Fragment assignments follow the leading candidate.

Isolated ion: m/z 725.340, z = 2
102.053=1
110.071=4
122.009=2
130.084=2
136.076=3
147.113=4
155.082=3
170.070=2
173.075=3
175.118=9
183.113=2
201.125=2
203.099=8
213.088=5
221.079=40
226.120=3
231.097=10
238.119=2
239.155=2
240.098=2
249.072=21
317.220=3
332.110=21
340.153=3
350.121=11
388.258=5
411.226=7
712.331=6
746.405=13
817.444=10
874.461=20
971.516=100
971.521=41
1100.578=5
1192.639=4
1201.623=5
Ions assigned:
ion	m/z
a1	122.01
y1-NH3	130.08
y1	147.11
internal PG	155.08
internal VT-H2O	183.11
internal VT	201.13
internal TE-H2O	213.09
a2	221.08
internal PGA	226.12
internal TE	231.10
b2	249.07
y3	317.22
b3-H2O	332.11
b3	350.12
y4	388.26
y8	746.41
y9	817.44
y10	874.46
y11	971.52
y12	1100.58
y13	1201.62
Sequence: C[Methylthio]VTEPGAGSDVAGIK
How sure: almost certain, 99%
Mods: methylthio (MMTS) blocking on C1; Molecular formula: C59H100N16O22S2; Calculated mass: 1448.6640 Da; Share of listed intensity explained: 75%; Backbone bonds with an ion: 9 of 14; Precursor neutral mass: 1448.665 Da; Peptide ends: one end was not made by the enzyme; Stretches of unproven order: C1-V2, G8-V11, G13-I14

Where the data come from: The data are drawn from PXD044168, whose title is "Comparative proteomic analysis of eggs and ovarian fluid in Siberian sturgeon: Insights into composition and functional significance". Sample species: Acipenser baerii. The peptides result from digestion with trypsin. The experiment used Orbitrap Exploris 480 as its mass spectrometer.